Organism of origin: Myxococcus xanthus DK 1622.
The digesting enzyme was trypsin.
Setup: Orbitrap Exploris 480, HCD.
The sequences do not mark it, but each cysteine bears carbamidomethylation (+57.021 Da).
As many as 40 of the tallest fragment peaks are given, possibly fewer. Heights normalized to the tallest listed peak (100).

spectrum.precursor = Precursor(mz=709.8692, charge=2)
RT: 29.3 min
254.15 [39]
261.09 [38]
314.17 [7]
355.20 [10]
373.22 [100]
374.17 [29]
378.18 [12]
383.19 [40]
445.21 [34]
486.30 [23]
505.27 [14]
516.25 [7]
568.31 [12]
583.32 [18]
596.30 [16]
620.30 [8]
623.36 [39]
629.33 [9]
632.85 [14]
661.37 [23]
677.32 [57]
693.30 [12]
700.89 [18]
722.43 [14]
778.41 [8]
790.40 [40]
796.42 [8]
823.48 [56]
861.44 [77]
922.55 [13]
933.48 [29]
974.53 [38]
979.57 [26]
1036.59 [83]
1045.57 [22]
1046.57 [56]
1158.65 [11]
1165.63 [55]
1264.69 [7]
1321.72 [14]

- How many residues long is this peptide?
  14 amino acid residues.

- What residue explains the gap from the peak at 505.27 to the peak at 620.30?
  Between the peaks lies a gap of 115.03, matching aspartate (D), for which the residue mass is 115.03.

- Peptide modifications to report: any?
  No, none to report.

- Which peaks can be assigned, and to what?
  505.27	y5
620.30	y6
677.32	y7
790.40	y8
861.44	y9
974.53	y10
1045.57	y11
1158.65	y12
261.09	b2
374.17	b3
445.21	b4
629.33	b6
314.17	internal ELA

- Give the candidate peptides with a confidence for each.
  MELAIALGDATTGR [0.99]

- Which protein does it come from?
  Glyoxalase (MXAN_2224, Q1DA78), residues 214 to 227.